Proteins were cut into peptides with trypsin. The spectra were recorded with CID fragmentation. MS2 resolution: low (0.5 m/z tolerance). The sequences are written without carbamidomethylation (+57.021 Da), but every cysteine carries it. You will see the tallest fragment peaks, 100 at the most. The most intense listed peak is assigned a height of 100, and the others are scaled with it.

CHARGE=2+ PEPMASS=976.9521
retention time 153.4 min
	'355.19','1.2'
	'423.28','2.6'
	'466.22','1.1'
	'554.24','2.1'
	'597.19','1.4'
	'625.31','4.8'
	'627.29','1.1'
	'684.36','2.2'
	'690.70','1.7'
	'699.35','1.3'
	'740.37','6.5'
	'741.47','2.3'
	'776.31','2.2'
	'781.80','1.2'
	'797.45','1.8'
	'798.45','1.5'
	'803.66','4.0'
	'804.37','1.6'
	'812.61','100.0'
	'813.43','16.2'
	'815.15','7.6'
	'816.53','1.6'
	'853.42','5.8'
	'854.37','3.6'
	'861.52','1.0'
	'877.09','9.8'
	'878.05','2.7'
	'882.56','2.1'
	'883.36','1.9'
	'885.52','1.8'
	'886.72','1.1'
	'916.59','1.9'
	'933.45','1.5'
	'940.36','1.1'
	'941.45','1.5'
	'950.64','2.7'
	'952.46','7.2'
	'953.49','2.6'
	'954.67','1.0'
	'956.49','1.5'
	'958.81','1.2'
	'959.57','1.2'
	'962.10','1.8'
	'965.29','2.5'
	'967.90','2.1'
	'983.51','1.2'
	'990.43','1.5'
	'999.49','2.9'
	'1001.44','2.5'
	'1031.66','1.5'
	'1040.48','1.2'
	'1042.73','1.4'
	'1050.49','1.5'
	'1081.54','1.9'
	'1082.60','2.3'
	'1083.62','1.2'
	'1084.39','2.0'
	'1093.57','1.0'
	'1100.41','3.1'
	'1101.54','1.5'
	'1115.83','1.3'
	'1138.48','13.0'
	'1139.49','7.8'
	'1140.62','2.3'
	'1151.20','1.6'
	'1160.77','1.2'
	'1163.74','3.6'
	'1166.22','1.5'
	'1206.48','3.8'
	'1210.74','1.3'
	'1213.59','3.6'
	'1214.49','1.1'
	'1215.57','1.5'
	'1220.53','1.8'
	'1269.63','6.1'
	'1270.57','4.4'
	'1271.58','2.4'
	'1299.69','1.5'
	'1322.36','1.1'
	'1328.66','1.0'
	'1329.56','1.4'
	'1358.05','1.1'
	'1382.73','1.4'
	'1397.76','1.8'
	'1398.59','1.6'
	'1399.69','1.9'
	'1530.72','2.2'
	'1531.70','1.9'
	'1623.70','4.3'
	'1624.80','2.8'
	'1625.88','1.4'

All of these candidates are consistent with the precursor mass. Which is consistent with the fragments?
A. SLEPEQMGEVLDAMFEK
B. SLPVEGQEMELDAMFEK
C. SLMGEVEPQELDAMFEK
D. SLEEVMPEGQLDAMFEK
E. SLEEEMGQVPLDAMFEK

SLEPEQMGEVLDAMFEK, option A. In terms of matched b and y ions, the counts are 23 for A, 12 for B, 12 for C, 14 for D and 16 for E.

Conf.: confident
Peak identities: y14^2+ 812.61 | y10 1138.48 | y15^2+ 877.09 | y10 isotope 1139.49 | y8 952.46 | y6 740.37 | y11 1269.63 | y7 853.42 | y5 625.31 | y11 isotope 1270.57 | y14 1623.70 | b11 1213.59 | b10 1100.41 | y14 isotope 1624.80 | y8 isotope 953.49 | y3 423.28 | b9 1001.44 | b10-18 1082.60 | y6 isotope 741.47 | b6 684.36 | b14 1530.72 | y4 554.24 | parent-18^2+ 967.90 | b14 isotope 1531.70 | b10 isotope 1101.54 | b10-18 isotope 1083.62 | b11 isotope 1214.49